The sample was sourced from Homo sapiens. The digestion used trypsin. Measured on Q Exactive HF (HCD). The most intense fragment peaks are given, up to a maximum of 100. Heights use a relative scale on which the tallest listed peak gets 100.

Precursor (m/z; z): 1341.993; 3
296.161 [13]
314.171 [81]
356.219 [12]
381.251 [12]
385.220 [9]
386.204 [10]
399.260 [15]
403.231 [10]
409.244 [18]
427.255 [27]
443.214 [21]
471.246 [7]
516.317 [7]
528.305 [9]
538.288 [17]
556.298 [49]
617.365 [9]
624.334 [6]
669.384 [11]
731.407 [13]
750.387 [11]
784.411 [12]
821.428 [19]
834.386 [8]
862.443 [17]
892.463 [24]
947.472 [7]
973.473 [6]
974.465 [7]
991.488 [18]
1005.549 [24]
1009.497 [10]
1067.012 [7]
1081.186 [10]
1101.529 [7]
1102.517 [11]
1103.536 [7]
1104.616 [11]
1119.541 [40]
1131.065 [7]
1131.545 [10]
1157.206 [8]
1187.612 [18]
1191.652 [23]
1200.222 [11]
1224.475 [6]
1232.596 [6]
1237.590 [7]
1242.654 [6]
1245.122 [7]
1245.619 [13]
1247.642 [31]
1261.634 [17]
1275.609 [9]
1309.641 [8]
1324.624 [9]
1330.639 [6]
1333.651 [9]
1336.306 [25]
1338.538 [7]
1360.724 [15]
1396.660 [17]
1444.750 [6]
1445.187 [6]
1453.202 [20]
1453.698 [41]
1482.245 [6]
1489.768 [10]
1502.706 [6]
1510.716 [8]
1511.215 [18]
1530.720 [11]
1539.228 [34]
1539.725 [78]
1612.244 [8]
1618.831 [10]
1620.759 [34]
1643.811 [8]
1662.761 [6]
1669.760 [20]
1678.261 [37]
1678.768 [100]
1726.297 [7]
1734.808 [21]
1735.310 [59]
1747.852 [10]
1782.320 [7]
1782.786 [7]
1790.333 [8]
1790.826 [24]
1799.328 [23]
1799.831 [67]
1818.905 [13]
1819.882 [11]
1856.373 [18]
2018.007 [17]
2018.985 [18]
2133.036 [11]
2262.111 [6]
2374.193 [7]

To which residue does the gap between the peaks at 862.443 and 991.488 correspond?
The two peaks differ by 129.045; this matches glutamate (E), residue mass 129.043.

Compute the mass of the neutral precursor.
4022.957 Da [(m/z − 1.00728) × 3].

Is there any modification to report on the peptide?
Yes, as follows: propionamide on C12.

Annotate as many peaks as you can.
y(3) +QQK (403.231) | y(4) +L (516.317) | y(5) +T (617.365) | y(6) +N (731.407) | y(7) +M (862.443) | y(8) +E (991.488) | y(10) +KQ (1247.642) | y(10)^2 (624.334) | y(11) +I (1360.724) | y(12) +E (1489.768) | y(13) +E (1618.831) | y(14) +E (1747.852) | y(15) +A (1818.905) | y(17) +AQ (2018.007) | y(17)^2 (1009.497) | y(18) +D (2133.036) | y(18)^2 (1067.012) | y(19)^2 +K (1131.065) | y(20) +L (2374.193) | y(20)^2 (1187.612) | y(21)^2 +D (1245.122) | y(22)^2 +E (1309.641) | y(23)^2 +C(pam) (1396.660) | y(25)^2 +DL (1510.716) | y(26)^2 +G (1539.228) | y(27)^2 +Y (1620.759) | y(28)^2 +D (1678.261) | y(29)^2 +I (1734.808) | y(30)^2 +E (1799.328) | y(31)^3 +I (1237.590) | b(3) +EAL (314.171) | b(4) +I (427.255) | b(5) +E (556.298) | b(6) +I (669.384) | b(7) +D (784.411) | b(8) +Y (947.472) | b(10) +GD (1119.541) | b(11) +L (1232.596) | b(19)^2 (1103.536) | b(25)^2 (1453.202) | y(3)-H2O (385.220) | y(3)-NH3 (386.204) | y(8)-H2O (973.473) | y(8)-NH3 (974.465) | y(9)-NH3 (1102.517) | y(26)-NH3^2 (1530.720) | y(27)-NH3^2 (1612.244) | y(28)-NH3^2 (1669.760) | y(29)-NH3^2 (1726.297) | y(30)-H2O^2 (1790.333) | y(30)-NH3^2 (1790.826) | b(3)-H2O (296.161) | b(4)-H2O (409.244) | b(5)-H2O (538.288) | b(10)-H2O (1101.529) | a(4) (399.260) | a(5) (528.305) | precursor-NH3^3 (1336.306) | internal LIE (356.219) | internal IEID (471.246) | y(21)^2 M+1 (1245.619) | b(25)^2 M+1 (1453.698) | y(25)^2 M+1 (1511.215) | y(26)^2 M+1 (1539.725) | y(28)^2 M+1 (1678.768) | y(29)^2 M+1 (1735.310) | y(30)^2 M+1 (1799.831)

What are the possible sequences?
EALIEIDYGDLC(pam)EDLKDAQAEEEIKQEMNTLQQK (confidence 90%)